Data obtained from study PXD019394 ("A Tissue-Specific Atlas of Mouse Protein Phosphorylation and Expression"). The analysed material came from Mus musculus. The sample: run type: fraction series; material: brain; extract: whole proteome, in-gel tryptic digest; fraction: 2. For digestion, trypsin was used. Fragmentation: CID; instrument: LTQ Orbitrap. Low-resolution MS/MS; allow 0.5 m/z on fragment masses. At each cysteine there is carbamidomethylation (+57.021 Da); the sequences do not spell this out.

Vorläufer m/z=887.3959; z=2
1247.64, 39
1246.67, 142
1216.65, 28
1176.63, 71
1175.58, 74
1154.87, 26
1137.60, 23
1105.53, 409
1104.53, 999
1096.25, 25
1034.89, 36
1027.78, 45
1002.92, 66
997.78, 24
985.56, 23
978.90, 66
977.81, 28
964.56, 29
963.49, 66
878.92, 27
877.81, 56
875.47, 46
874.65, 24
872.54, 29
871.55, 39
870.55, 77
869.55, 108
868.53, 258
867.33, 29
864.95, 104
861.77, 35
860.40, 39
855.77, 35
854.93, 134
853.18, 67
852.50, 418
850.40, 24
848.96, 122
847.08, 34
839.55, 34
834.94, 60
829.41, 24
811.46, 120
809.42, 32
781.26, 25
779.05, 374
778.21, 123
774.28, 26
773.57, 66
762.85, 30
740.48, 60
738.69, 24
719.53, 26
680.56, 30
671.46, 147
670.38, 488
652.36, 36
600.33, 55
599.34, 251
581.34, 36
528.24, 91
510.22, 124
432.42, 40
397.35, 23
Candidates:
#1 [Gln->pyro-Glu]-QSESIAAPPVASEDM[Oxidation]DK, 90%
Modifications: cyclisation to pyroglutamate on the N-terminus and oxidation on M15 | Elemental formula: C73H116N18O31S | Calculated mass: 1772.7775 Da | Share of listed intensity explained: 51% | Cleavages seen: 5 of 16 | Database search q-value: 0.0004 | From protein: DmX-like protein 2 (Dmxl2, Q8BPN8) | Observed mass: 1772.777 Da | Residues the ladder does not order: Q1-I5, P8-V10, S12-K17
Ion assignments: b5-H2O = 510.22, b5 = 528.24, b6-H2O = 581.34, b6 = 599.34, b6 13C = 600.33, b7-H2O = 652.36, b7 = 670.38, b7 13C = 671.46, y6 = 740.48, y7 = 811.46, b10 = 963.49, b10 13C = 964.56, y10 = 1104.53, y10 13C = 1105.53, y11 = 1175.58, y12 = 1246.67, y12 13C = 1247.64